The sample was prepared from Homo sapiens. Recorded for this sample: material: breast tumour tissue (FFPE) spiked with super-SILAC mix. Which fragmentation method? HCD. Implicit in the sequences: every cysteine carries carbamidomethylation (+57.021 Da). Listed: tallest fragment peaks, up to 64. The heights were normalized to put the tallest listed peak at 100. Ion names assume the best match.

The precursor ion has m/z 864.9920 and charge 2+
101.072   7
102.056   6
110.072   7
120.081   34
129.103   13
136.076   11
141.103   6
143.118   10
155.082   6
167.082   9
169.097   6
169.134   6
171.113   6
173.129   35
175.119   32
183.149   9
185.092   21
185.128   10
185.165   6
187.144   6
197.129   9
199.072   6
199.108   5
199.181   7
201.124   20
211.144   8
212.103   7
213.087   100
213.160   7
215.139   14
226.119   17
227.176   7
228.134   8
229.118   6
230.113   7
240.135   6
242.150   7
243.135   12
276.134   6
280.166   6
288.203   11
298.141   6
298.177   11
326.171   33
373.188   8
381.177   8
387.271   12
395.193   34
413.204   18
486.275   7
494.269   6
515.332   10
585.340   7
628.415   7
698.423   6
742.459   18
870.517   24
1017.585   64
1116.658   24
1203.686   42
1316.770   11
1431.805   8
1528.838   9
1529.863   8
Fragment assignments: y1 +R (175.119), y2 +I (288.203), y3 +V (387.271), y4 +Q (515.332), y5 +L (628.415), y6 +N (742.459), y7 +Q (870.517), y8 +F (1017.585), y9 +V (1116.658), y10 +S (1203.686), y11 +L (1316.770), y12 +D (1431.805), y13 +P (1528.838), b2 +SL (201.124), b3 +P (298.177), b4 +D (413.204), b3-H2O (280.166), b4-H2O (395.193), a2 (173.129), LP-CO internal (183.149), PD-CO internal (185.092), VI-CO internal (185.165), LP internal (211.144), PD internal (213.087), VI internal (213.160), NL internal (228.134), DL internal (229.118), LQ internal (242.150), FQ internal (276.134), LPD internal (326.171), immonium Q (101.072), immonium F (120.081)
Candidates:
1) SLPDLSVFQNLQVIR	confident, 99%
Mods: none
Elemental formula: C78H129N21O23
Calculated mass: 1727.9570 Da
Taxon: Homo sapiens
Order not fixed by the main ion series: S1-L2